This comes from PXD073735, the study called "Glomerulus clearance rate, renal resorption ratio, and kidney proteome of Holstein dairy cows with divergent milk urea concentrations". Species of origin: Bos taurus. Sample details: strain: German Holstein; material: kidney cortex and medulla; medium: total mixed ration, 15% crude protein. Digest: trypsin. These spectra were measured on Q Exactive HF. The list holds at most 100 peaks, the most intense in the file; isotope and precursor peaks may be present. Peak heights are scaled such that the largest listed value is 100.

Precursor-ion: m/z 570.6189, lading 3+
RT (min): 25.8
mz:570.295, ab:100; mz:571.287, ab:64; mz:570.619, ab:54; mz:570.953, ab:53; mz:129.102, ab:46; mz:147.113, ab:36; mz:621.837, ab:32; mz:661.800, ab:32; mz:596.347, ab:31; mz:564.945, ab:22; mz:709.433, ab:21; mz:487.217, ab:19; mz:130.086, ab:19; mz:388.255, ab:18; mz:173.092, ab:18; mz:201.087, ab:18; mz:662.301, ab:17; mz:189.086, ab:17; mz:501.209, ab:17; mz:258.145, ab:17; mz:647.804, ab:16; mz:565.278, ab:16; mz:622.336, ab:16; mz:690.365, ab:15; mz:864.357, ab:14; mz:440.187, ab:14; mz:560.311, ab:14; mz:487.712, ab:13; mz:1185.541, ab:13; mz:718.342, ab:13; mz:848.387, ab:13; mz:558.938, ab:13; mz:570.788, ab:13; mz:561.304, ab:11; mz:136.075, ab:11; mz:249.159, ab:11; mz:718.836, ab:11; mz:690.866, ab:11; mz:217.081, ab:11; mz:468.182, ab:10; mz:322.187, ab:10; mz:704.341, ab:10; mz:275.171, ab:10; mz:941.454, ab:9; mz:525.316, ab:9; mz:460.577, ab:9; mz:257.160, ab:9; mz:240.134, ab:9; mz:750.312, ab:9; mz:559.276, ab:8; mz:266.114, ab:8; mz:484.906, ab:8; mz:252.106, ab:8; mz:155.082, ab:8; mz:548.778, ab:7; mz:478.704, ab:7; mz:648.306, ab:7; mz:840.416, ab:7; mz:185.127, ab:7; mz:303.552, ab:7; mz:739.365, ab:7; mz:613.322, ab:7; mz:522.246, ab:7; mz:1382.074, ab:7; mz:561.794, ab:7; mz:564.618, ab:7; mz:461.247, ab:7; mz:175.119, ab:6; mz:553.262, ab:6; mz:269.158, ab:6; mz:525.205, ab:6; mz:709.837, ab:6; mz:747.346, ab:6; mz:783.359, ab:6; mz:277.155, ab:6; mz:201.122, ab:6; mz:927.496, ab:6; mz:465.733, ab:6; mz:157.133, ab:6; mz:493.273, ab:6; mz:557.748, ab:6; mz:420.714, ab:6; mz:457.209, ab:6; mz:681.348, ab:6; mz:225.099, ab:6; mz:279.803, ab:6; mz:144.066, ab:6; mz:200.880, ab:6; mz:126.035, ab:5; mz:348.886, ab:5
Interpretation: DTNHGPQNHLAHLQK (high)
Modified residues: none
Molecular formula: C72H112N26O23
Matched intensity: 59%
Cleavages seen: 12 of 14
Species: Bos taurus
Fragment ions:
129.102 y1-H2O+
130.086 y1-NH3+
147.113 y1+
155.082 internal-GP
157.133 internal-LA-CO
185.127 internal-LA
189.086 a2+
217.081 b2+
252.106 internal-NH
257.160 y2-H2O+
258.145 y2-NH3+
275.171 y2+
322.187 internal-HLA
388.255 y3+
440.187 a4+
460.577 y12+++
468.182 b4+
501.209 b9++
525.205 b5+
525.316 y4+
557.748 b10++
564.618 p-H2O+++
564.945 p-NH3+++
565.278 p-NH3+++ M+1
570.619 p+++
570.953 p+++ M+1
571.287 p+++ M+2
596.347 y5+
613.322 y11-NH3++
621.837 y11++
622.336 y11++ M+1
661.800 b12++
662.301 b12++ M+1
690.365 y12++
690.866 y12++ M+1
709.433 y6+
709.837 b13-NH3++
718.342 b13++
750.312 b7+
864.357 b8+
1185.541 b11+